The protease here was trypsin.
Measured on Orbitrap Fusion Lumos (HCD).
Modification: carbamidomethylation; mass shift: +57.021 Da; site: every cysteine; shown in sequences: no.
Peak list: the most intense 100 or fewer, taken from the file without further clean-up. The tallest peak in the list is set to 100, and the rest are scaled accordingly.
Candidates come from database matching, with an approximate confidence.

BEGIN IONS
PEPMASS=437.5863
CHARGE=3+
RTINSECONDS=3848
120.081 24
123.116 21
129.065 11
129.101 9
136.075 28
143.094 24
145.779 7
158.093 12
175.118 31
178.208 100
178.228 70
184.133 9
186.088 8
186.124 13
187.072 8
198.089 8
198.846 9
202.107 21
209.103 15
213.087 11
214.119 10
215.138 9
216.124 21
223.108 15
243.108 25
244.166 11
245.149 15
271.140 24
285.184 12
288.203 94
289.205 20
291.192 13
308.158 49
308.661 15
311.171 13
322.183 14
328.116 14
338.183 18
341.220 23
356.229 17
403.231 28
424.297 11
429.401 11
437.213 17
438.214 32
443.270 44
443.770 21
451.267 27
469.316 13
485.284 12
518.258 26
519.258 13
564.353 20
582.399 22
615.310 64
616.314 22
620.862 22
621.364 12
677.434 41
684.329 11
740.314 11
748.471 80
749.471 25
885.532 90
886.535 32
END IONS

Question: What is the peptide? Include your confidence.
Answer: LK[GG]LLNPDDLR (confident, 99%)

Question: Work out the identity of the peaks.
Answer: y2+ 288.203, y5+ 615.310, y5++ 308.158, y1+ 175.118, y3+ 403.231, y4+ 518.258, LLN internal 341.220, y5+ 13C 616.314, b4+ 582.399, y2+ 13C 289.205, b2+ 356.229, y5++ 13C 308.661, PDD internal 328.116, b3+ 469.316, y4+ 13C 519.258, y1-NH3+ 158.093

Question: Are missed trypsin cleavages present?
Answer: Zero missed sites.